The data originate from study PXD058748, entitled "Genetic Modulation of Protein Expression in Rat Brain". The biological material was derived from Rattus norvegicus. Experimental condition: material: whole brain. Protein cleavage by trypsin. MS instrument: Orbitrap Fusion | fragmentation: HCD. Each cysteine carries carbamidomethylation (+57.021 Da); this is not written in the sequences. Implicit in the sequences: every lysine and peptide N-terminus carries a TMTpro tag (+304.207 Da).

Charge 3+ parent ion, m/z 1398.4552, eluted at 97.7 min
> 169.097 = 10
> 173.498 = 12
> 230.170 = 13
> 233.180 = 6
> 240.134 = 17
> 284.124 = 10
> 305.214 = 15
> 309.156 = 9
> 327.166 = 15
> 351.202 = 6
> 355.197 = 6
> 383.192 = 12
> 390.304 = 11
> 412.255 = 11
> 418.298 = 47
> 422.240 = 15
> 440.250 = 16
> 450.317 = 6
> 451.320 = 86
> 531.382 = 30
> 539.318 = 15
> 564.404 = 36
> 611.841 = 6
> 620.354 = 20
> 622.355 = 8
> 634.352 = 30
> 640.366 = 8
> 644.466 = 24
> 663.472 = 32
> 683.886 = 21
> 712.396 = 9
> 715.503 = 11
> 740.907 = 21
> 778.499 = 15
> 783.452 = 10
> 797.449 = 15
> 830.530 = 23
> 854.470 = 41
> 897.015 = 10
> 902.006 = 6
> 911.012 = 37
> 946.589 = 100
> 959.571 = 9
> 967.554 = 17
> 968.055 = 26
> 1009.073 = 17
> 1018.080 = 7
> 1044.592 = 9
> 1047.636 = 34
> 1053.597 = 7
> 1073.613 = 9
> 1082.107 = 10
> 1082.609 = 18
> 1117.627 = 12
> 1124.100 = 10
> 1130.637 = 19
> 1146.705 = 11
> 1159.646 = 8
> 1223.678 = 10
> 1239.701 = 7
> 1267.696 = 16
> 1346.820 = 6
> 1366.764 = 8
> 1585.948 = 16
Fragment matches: y1 +K = 451.320, y2 +I = 564.404, y3 +V = 663.472, y4 +D = 778.499, y6 +PA = 946.589, y7 +T = 1047.636, y8 +V = 1146.705, y10 +SL = 1346.820, y13 +PAA = 1585.948, y19++ = 1044.592, b1 +L = 418.298, b2 +L = 531.382, b3 +L = 644.466, b4 +A = 715.503, b5 +D = 830.530, b6 +E = 959.571, b7 +N = 1073.613, b8 +G = 1130.637, b9 +H = 1267.696, b9++ = 634.352, b10 +V = 1366.764, b10++ = 683.886, b11++ +G = 712.396, b12++ +G = 740.907, b13++ +I = 797.449, b14++ +N = 854.470, b15++ +L = 911.012, b16++ +L = 967.554, b17++ +T = 1018.080, b18++ +A = 1053.597, b19++ +G = 1082.107, b20++ +A = 1117.627, b15-H2O++ = 902.006, b17-H2O++ = 1009.073, a1 = 390.304, a9 = 1239.701, internal PA = 169.097, internal PAA = 240.134, internal PAD = 284.124, internal PAAS = 327.166, internal PADV = 383.192, internal PAASL = 440.250, internal PAASLV = 539.318, whole tag = 305.214, b16++ 13C = 968.055, b19++ 13C = 1082.609
Call: LLLADENGHVGGINLLTAGAM[Oxidation]AGVPAASLVTPADVIK
Estimated probability: 0.99
Mods: oxidation on M21 | Calculated mass: 4192.3427 Da | Mass error: +0.3 ppm | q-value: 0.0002 | Source protein: Electrogenic aspartate/glutamate antiporter SLC25A12, mitochondrial (Slc25a12, F1LX07) | Protein positions: 506-542 | Taxon: Rattus norvegicus | Precursor neutral mass: 4192.344 Da | Order not shown by the fragments: M21-V24, P25-A27, S28-L29, P32-A33